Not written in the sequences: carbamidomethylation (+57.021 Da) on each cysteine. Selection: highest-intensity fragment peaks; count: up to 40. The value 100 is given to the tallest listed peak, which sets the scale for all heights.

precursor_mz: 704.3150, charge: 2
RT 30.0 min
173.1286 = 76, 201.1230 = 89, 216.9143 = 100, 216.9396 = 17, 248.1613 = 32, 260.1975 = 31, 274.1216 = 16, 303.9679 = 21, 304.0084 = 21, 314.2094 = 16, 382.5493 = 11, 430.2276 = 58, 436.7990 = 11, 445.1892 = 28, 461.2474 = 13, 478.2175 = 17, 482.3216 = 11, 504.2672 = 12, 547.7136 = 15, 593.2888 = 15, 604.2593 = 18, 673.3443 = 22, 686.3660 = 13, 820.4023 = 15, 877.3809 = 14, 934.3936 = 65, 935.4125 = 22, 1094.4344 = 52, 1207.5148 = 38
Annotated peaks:
430.2276 → y4+
877.3809 → y8+
934.3936 → y9+ +G
1094.4344 → y10+ +C
547.7136 → y10++
1207.5148 → y11+ +L
604.2593 → y11++
201.1230 → b2+ +TV
314.2094 → b3+ +L
173.1286 → a2+
274.1216 → LC internal
ID: TVLCGTCGQ[Deamidated]PADK
Posterior probability: 0.85
Runners-up: something unlisted, probability 0.15
Intensity explained: 53%; Taxon: Bos taurus; Residues the ladder does not order: T1-V2, T6-Q9, P10-K13

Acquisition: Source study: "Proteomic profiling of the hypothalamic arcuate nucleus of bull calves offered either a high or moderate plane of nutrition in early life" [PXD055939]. The sample under study is from Bos taurus. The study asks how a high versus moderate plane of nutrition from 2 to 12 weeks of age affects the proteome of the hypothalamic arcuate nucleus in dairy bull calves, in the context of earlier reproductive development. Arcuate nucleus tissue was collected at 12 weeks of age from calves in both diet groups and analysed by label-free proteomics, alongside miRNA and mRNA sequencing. Sample details: material: hypothalamic arcuate nucleus. Cleavage enzyme: trypsin. The fragmentation method was HCD, and the measurements were made on Q Exactive HF.